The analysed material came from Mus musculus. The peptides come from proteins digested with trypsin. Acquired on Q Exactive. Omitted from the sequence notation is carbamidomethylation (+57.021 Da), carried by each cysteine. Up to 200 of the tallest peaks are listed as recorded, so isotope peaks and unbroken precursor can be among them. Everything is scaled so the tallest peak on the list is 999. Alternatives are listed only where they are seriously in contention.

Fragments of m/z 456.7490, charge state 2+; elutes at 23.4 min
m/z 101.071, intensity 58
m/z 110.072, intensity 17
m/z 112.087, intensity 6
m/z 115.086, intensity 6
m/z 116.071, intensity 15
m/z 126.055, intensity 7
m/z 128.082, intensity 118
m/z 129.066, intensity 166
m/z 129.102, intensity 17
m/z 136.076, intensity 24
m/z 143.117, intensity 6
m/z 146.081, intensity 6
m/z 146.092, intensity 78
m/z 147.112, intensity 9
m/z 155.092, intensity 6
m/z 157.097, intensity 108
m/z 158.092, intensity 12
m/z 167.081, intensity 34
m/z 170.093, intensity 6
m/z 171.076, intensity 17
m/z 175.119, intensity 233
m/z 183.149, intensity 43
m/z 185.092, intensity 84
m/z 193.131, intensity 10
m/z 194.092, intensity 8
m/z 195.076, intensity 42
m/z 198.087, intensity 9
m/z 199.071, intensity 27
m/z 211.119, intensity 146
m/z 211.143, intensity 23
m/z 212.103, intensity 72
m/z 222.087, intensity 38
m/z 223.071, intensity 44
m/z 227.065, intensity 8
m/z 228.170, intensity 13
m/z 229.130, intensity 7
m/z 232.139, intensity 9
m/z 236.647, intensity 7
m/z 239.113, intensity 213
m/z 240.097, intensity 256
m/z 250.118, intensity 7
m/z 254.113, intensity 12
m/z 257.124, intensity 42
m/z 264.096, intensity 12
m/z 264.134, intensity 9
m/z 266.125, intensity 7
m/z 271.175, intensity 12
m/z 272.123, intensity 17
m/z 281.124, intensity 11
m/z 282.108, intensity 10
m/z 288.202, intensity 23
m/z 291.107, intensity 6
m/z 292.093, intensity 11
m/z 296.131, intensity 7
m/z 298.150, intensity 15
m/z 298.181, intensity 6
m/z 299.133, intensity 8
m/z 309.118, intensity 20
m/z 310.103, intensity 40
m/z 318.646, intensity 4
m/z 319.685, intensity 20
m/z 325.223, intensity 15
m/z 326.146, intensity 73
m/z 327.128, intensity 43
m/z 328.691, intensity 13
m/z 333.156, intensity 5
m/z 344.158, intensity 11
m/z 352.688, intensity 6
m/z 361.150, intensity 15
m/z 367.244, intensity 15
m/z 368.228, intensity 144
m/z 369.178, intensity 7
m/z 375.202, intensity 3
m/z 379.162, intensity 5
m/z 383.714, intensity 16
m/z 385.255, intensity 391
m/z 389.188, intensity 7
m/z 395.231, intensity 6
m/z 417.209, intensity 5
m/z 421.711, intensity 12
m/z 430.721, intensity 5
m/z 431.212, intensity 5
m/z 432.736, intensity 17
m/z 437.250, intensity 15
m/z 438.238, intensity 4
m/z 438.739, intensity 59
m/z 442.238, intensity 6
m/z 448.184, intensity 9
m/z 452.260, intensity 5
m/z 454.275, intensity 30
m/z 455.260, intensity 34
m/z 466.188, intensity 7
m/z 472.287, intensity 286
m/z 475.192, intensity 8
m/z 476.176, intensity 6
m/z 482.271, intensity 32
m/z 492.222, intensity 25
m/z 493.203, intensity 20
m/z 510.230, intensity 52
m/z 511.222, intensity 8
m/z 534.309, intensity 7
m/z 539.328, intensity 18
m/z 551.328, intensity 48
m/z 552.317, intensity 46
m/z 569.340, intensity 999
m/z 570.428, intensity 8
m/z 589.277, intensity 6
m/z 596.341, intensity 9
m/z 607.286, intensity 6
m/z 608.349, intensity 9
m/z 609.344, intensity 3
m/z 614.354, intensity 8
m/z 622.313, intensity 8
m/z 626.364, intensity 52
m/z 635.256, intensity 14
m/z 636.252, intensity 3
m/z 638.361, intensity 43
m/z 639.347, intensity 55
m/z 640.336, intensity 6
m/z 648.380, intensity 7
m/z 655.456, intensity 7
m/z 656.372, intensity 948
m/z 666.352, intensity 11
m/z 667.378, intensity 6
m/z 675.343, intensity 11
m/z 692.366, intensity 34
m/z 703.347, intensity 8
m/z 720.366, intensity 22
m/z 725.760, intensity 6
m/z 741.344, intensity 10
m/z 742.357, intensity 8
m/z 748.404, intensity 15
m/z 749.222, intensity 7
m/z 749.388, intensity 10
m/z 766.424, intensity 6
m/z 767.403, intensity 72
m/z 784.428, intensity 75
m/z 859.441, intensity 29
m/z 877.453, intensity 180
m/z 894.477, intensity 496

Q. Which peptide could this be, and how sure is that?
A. QQSPSPIR (secure)

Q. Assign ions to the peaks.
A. 101.071 = a1+, 112.087 = immonium R-NH3, 157.097 = internal SP-CO, 158.092 = y1-NH3+, 167.081 = internal SP-H2O, 175.119 = y1+, 183.149 = internal PI-CO, 185.092 = internal SP, 211.143 = internal PI, 229.130 = a2+, 236.647 = y4++, 239.113 = b2-H2O+, 240.097 = b2-NH3+, 254.113 = internal SPS-H2O, 257.124 = b2+, 271.175 = y2-NH3+, 272.123 = internal SPS, 288.202 = y2+, 319.685 = y6-H2O++, 326.146 = b3-H2O+, 327.128 = b3-NH3+, 328.691 = y6++, 344.158 = b3+, 367.244 = y3-H2O+, 368.228 = y3-NH3+, 369.178 = internal SPSP, 383.714 = y7-H2O++, 385.255 = y3+, 395.231 = internal PSPI, 454.275 = y4-H2O+, 472.287 = y4+, 510.230 = b5-H2O+, 551.328 = y5-H2O+, 552.317 = y5-NH3+, 569.340 = y5+, 607.286 = b6-H2O+, 638.361 = y6-H2O+, 639.347 = y6-NH3+, 656.372 = y6+, 720.366 = b7-H2O+, 766.424 = y7-H2O+, 767.403 = y7-NH3+, 784.428 = y7+

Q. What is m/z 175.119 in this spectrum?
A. The ion observed at m/z 175.119 is y1+. It represents the last residue (R), charge 1+.

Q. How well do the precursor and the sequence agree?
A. Calculated m/z 456.7485 implies an error of +1.1 ppm.

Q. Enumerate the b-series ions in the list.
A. b2 and b3.